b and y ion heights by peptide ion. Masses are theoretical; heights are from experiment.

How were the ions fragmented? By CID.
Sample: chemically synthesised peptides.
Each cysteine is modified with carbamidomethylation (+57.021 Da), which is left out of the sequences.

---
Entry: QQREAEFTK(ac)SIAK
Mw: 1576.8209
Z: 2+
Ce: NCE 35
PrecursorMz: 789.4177
productMz: [331.234, 345.213, 413.226, 418.266, 445.212, 483.269, 495.736, 518.787, 542.268, 580.788, 583.309, 588.372, 613.305, 624.304, 661.359, 680.846, 689.419, 716.365, 725.388, 742.348, 836.488, 889.416, 965.530, 990.464, 1036.567, 1160.569, 1165.610, 1247.601, 1321.711, 1360.686, 1431.723, 1449.770]
RelativeIntensity: [160, 40, 220, 340, 90, 30, 40, 90, 180, 140, 90, 240, 700, 240, 350, 140, 270, 750, 1000, 440, 620, 280, 180, 340, 140, 510, 170, 200, 20, 760, 470, 150]
annotation: ["y3", "y6(2+)", "b3", "y4", "b7(2+)", "y8(2+)", "b8(2+)", "y9(2+)", "b4", "b9(2+)", "y10(2+)", "y5", "b5", "b10(2+)", "y11(2+)", "b11(2+)", "y6", "b12(2+)", "y12(2+)", "b6", "y7", "b7", "y8", "b8", "y9", "b9", "y10", "b10", "y11", "b11", "b12", "y12"]

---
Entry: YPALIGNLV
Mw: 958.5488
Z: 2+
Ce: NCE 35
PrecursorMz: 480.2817
productMz: [231.170, 261.123, 345.213, 402.235, 445.245, 515.319, 558.329, 615.350, 699.440, 729.393, 796.493, 842.477]
RelativeIntensity: [60, 160, 180, 1000, 110, 70, 320, 10, 90, 120, 20, 490]
annotation: ["y2", "b2", "y3", "y4", "b4", "y5", "b5", "b6", "y7", "b7", "y8", "b8"]

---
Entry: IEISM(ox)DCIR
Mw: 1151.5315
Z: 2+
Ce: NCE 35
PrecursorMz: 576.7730
productMz: [175.119, 243.134, 288.203, 355.652, 356.218, 399.168, 443.250, 448.234, 455.710, 520.231, 563.261, 590.285, 705.312, 710.296, 797.328, 865.343, 910.412, 978.427, 1039.455]
RelativeIntensity: [30, 480, 30, 10, 110, 50, 40, 80, 600, 80, 160, 20, 50, 170, 800, 20, 1000, 80, 50]
annotation: ["y1", "b2", "y2", "y5(2+)", "b3", "y6(2+)", "b4", "y3", "y7(2+)", "y8(2+)", "y4", "b5", "b6", "y5", "y6", "b7", "y7", "b8", "y8"]